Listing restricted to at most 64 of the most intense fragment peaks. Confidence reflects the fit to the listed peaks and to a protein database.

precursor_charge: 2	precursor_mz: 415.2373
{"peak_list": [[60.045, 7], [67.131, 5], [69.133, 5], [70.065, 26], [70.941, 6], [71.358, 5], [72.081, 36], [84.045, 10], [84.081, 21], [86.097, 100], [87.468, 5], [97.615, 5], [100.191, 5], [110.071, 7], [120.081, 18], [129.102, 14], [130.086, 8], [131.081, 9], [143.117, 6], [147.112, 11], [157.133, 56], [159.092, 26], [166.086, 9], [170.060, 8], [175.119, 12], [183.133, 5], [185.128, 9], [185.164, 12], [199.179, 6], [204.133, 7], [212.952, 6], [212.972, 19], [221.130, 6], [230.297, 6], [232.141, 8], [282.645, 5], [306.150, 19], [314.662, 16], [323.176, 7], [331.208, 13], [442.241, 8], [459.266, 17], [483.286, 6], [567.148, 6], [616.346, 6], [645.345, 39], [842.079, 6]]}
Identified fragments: 175.119: y1 | 232.141: y2 | 331.208: y3 | 459.266: y4 | 645.345: y5 | 323.176: y5²⁺ | 185.128: b2 | 442.241: y4-NH3 | 314.662: y5-NH3²⁺ | 157.133: a2 | 72.081: Imm-V | 84.045: Imm-Q-NH3 | 86.097: Imm-L/I | 159.092: Imm-W
Ranking:
1. AIWQVGR (very high, 98%)
Mods: none
Formula: C38H60N12O9
Matched intensity: 55%
Bond coverage: 5 of 6
Protein: ATP-binding cassette sub-family C member 6 (ABCC6, G5E626)
Residues: 302-308
Taxon: Bos taurus

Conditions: Biological source: Bos taurus. Recorded for this sample: strain: German Holstein; material: kidney cortex and medulla; medium: total mixed ration, 15% crude protein. Proteolytic enzyme: trypsin. Instrument for these spectra: Q Exactive HF.